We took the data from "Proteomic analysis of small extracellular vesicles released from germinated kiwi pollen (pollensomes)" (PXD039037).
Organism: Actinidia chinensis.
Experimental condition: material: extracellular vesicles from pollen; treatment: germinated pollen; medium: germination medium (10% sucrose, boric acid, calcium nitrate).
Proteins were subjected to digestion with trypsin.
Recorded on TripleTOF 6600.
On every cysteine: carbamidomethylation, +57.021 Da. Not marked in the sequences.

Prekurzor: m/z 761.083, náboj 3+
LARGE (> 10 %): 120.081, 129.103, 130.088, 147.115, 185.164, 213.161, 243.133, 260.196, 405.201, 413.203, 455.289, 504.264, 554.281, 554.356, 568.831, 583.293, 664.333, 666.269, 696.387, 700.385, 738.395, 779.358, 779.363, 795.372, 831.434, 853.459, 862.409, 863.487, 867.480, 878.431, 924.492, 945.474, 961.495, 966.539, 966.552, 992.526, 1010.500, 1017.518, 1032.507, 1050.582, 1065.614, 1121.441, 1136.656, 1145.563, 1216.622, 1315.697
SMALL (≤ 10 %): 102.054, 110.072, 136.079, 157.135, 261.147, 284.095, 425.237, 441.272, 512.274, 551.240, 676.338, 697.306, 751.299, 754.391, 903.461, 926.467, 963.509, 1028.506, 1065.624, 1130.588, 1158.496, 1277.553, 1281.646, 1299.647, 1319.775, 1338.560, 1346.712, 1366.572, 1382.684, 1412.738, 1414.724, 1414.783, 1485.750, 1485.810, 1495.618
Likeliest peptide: IVLEVPSEVVALSNMPVVEEK (confidence 99%)
Theoretical neutral mass: 2280.2287 Da; Backbone bonds with an ion: 14 of 20; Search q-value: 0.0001; From protein: Aminopeptidase (CEY00_Acc11390, A0A2R6R269); Location: 164-184; Organism: Actinidia chinensis; Neutral mass: 2280.227 Da
Fragment annotation: 147.115 = y1, 405.201 = y3, 504.264 = y4, 700.385 = y6, 831.434 = y7, 945.474 = y8, 1032.507 = y9, 1216.622 = y11, 1315.697 = y12, 1414.783 = y13, 213.161 = b2, 455.289 = b4, 554.356 = b5, 867.480 = b8, 966.552 = b9, 1065.624 = b10, 1136.656 = b11, 129.103 = y1-18, 130.088 = y1-17, 185.164 = a2, 243.133 = LE internal, 413.203 = EVPS internal, 441.272 = VLEV internal, 512.274 = PSEVV internal, 554.281 = PVVEE internal